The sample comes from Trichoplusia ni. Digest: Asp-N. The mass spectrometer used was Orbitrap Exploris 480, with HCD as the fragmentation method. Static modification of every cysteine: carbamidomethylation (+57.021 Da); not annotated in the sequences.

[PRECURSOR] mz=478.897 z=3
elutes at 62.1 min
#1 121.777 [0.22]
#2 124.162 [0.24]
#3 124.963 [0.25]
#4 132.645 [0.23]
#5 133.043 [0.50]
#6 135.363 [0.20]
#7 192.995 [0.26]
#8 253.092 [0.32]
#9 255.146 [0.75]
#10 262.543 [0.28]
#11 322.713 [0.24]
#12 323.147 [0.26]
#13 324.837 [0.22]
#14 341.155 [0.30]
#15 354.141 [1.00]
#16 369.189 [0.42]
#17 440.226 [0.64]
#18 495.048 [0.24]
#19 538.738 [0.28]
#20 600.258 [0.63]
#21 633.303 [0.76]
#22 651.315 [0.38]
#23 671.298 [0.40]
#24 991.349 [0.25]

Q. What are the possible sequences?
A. DHTPLSLACAGGHV 99%

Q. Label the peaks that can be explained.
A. immonium C(cam) = 133.043 | b2 = 253.092 | y2 = 255.146 | internal AGGH = 323.147 | b3 = 354.141 | y4 = 369.189 | y5 = 440.226 | y6 = 600.258 | b6-18 = 633.303 | b6 = 651.315 | y7 = 671.298

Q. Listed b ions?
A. b2, b3 and b6.

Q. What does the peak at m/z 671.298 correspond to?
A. Peak at m/z 671.298, assigned y7: the last 7 residues (ACAGGHV), charge 1+.

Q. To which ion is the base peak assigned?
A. m/z 354.141 represents b3, namely the first 3 residues (DHT), charge 1+.